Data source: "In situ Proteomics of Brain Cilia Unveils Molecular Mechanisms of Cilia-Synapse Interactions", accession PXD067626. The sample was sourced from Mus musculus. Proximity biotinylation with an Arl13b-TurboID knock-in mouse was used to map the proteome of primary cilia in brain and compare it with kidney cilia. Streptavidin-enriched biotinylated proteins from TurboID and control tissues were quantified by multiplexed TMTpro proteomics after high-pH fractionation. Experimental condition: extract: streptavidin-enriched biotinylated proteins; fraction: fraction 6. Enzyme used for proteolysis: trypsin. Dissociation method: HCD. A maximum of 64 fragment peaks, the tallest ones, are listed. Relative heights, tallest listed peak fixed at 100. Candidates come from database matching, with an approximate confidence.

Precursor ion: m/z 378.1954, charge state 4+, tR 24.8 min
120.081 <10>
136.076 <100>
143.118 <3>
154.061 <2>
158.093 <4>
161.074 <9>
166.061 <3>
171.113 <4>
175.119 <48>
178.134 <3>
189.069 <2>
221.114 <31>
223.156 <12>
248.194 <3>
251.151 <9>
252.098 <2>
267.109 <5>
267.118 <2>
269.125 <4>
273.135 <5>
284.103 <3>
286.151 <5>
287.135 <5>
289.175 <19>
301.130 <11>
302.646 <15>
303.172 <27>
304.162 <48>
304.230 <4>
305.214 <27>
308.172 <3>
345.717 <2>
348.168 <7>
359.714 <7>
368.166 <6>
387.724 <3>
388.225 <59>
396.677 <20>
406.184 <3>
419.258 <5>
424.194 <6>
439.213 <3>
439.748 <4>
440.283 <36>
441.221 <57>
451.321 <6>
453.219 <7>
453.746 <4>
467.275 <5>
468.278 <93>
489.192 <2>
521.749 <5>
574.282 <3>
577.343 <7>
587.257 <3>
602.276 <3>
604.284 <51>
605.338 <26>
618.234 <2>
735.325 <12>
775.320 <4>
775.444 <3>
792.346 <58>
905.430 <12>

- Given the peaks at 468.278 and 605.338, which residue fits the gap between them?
  A gap of 137.060 fits histidine (H), residue mass 137.059.

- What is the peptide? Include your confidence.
  [+304.2071]-YHLGMYHER, 0.99

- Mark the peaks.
  175.119 y1, 304.162 y2, 441.221 y3, 221.114 y3^2, 604.284 y4, 302.646 y4^2, 735.325 y5, 368.166 y5^2, 792.346 y6, 396.677 y6^2, 905.430 y7, 453.219 y7^2, 521.749 y8^2, 348.168 y8^3, 468.278 b1, 605.338 b2, 303.172 b2^2, 359.714 b3^2, 775.444 b4, 388.225 b4^2, 453.746 b5^2, 158.093 y1-17, 286.151 y2-18, 287.135 y2-17, 424.194 y3-17, 587.257 y4-17, 775.320 y6-17, 440.283 a1, 577.343 a2, 143.118 int. LG-28, 161.074 int. GM-28, 171.113 int. LG, 189.069 int. GM, 223.156 int. HL-28, 251.151 int. HL, 267.109 int. HE, 273.135 int. YH-28, 301.130 int. YH, 308.172 int. HLG, 439.213 int. HLGM, 489.192 int. GMYH, 136.076 imm Y, 305.214 whole tag

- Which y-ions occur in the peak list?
  y1, y2, y3, y4, y5, y6, y7 and y8.

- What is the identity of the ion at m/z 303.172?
  m/z 303.172 = b2^2; the first 2 residues (YH), charge 2+.

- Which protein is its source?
  2-oxoglutarate dehydrogenase-like, mitochondrial (Ogdhl, E9Q7L0), residues 355 to 363.